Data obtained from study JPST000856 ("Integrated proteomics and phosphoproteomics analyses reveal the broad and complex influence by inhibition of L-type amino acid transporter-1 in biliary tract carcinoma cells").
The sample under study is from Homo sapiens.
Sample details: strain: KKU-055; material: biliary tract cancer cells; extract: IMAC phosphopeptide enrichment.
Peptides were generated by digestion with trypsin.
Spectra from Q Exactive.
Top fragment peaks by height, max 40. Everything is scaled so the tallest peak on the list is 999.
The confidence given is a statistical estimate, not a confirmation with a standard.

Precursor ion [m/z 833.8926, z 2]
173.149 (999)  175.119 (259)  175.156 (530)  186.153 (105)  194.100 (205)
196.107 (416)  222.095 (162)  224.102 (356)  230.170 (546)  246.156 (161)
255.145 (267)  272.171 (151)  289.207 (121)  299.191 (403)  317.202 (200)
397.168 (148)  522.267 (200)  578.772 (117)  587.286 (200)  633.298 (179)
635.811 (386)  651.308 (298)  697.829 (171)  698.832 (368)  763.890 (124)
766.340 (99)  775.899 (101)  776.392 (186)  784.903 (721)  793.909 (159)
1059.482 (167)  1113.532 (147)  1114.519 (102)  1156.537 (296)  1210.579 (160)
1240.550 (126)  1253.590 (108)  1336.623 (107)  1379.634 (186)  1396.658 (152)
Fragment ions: [(175.119, "y1 +R"), (272.171, "y2 +P"), (522.267, "y4 +SY"), (651.308, "y5 +E"), (766.340, "y6 +D"), (587.286, "y10^2"), (635.811, "y11^2 +P"), (397.168, "b1 +[TMT6plex]-S[Phospho]"), (255.145, "y2-17"), (633.298, "y5-18"), (1059.482, "y9-17"), (1156.537, "y10-17"), (578.772, "y10-17^2"), (1253.590, "y11-17"), (784.903, "precursor-98^2"), (230.170, "cleaved tag")]
Hits:
- [TMT6plex]-S[Phospho]PPPGRDESYPR - 0.99
Modifications: a TMT 6/10/11-plex tag on the N-terminus and phosphorylation on S1; Bond coverage: 7 of 11; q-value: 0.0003; Neutral mass: 1665.771 Da